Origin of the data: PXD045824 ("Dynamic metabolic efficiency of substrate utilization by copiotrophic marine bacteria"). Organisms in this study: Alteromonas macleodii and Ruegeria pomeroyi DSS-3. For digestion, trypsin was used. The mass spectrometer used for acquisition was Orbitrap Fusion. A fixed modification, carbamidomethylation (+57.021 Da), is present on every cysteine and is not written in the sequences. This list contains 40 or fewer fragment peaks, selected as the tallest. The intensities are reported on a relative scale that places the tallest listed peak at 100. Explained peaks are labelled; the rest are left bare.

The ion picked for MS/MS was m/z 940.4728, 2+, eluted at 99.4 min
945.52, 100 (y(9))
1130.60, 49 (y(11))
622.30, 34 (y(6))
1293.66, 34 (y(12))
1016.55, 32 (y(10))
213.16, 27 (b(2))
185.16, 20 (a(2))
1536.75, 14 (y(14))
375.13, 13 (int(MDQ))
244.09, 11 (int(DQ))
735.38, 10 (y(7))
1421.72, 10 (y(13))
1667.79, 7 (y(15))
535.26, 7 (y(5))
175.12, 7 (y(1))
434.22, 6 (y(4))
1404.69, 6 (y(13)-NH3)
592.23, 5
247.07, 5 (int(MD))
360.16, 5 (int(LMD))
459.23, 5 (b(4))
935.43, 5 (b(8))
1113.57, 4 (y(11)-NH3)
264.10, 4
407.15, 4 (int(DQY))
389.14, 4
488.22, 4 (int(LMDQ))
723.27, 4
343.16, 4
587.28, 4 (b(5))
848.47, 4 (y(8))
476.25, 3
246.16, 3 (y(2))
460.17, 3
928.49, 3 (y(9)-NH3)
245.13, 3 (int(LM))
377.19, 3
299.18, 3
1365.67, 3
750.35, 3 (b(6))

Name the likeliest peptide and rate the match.
VLMDQYNAPLISTGMAR
Certainty: 99%

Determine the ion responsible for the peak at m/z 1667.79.
m/z 1667.79 is labelled y(15), which refers to the last 15 residues (MDQYNAPLISTGMAR), charge 1+.

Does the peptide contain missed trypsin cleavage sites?
No, none.

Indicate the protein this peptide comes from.
Peptidoglycan binding domain protein (SPO1354, Q5LTQ9, Ruegeria pomeroyi), residues 270 to 286.